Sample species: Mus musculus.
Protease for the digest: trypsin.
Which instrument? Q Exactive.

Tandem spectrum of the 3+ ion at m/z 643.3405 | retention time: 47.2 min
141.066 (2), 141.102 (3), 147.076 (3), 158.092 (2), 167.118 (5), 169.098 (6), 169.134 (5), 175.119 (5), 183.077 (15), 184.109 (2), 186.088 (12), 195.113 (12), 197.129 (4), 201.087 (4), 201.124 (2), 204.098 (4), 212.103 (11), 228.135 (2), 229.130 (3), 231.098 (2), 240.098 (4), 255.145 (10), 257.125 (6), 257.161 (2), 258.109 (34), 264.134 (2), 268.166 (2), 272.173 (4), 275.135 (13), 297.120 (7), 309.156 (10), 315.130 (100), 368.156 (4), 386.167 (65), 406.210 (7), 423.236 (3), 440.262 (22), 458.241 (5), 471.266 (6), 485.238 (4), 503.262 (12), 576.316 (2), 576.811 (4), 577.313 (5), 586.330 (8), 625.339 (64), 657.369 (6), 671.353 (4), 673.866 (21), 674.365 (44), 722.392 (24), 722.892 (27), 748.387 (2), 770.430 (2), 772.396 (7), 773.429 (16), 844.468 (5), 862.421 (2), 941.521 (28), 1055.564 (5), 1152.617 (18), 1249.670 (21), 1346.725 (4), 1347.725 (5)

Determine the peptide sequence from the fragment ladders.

The 3+ precursor ion, m/z 643.3405, has neutral mass 1927.000 Da.

For the y series, read from the C-terminus and start from water plus a proton (19.018):
y1 175.119: +156.101 = R
y2 272.173: +97.054 = P
y4 440.262: +168.089 = a gap that may be A + P (this step gives no order)
y6 674.365: +234.103 = a gap that may be A + Y, or F + S, or H + P (this step gives no order)
y7 773.429: +99.064 = V
y8 844.468: +71.039 = A
y9 941.521: +97.053 = P
y10 1055.564: +114.043 = N
y11 1152.617: +97.053 = P
y12 1249.670: +97.053 = P
y13 1346.725: +97.055 = P
Remaining mass between the last y ion and MH+: 581.28 = a gap that this step does not resolve

b series, read from the N-terminus, beginning at a proton (1.007):
b2 201.087: +200.080 = a gap that may be A + E (this step gives no order)
b3 258.109: +57.022 = G
b4 315.130: +57.021 = G
b5 386.167: +71.037 = A
b6 485.238: +99.071 = V

From b 485.238, y 1346.725 and the neutral mass: 97.05 = P

These steps get as far as (200.080 Da)GGAVPPPPNPAV(234.103 Da)(168.089 Da)PR, leaving the gaps open.

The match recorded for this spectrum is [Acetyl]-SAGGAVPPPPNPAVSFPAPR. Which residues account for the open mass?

Gap 200.080 -> [Acetyl]-SA (200.080)
Gap 234.103 -> SF (234.100)
Gap 168.089 -> PA (168.090)
The whole peptide comes to 1926.995 Da, against 1927.000 measured.

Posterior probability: 0.99
Ion assignments:
141.102 int(PA-CO)
158.092 y1-NH3
167.118 int(PP-CO)
169.098 int(PA)
169.134 int(VP-CO)
175.119 y1
183.077 b2-H2O
184.109 int(PN-CO)
186.088 int(AGG)
195.113 int(PP)
197.129 int(VP)
201.087 b2
212.103 int(PN)
228.135 int(GAV)
240.098 b3-H2O
255.145 y2-NH3
257.125 int(AGGA)
258.109 b3
268.166 int(AVP)
272.173 y2
297.120 b4-H2O
309.156 int(PPN)
315.130 b4
368.156 b5-H2O
386.167 b5
406.210 int(PPPN)
423.236 y4-NH3
440.262 y4
471.266 y9²⁺
485.238 b6
503.262 int(PPPPN)
576.316 int(PPNPAV)
576.811 y11²⁺
577.313 y11²⁺ isotope
625.339 y12²⁺
673.866 y13²⁺
674.365 y6
722.392 y14²⁺
722.892 y14²⁺ isotope
773.429 y7
844.468 y8
941.521 y9
1055.564 y10
1152.617 y11
1249.670 y12
1346.725 y13
1347.725 y13 isotope